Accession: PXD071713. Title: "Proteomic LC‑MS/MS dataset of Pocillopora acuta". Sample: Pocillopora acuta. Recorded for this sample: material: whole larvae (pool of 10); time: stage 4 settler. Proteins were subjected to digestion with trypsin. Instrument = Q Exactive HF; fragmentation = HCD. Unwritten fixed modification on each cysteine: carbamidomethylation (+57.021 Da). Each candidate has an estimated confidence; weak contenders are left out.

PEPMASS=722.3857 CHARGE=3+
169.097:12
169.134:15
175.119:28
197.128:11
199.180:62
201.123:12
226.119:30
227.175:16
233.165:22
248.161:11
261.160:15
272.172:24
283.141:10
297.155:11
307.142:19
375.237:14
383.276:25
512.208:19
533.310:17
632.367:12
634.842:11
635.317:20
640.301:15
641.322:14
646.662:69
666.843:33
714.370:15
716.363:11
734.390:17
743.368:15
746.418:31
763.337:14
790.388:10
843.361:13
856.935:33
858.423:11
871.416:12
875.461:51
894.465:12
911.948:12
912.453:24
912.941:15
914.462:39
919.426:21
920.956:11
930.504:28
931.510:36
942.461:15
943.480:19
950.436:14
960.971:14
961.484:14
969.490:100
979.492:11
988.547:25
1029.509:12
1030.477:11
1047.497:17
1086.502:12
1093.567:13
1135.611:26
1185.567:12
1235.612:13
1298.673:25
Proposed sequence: IIPQGNDKYFIENVETKR as its M+1 isotope (fairly confident, 90%)
Theoretical neutral mass: 2163.1324 Da
Explained intensity: 47%
Ion assignments:
175.119,y1
533.310,y4
632.367,y5
746.418,y6
875.461,y7
988.547,y8
1135.611,y9
1298.673,y10
856.935,y14^2
920.956,y15^2
969.490,y16^2
646.662,y16^3
227.175,b2
858.423,y7-NH3
641.322,y10-NH3^2
911.948,y15-H2O^2
912.453,y15-NH3^2
960.971,y16-NH3^2
199.180,a2
283.141,int(PQG)
512.208,int(PQGND)
640.301,int(PQGNDK)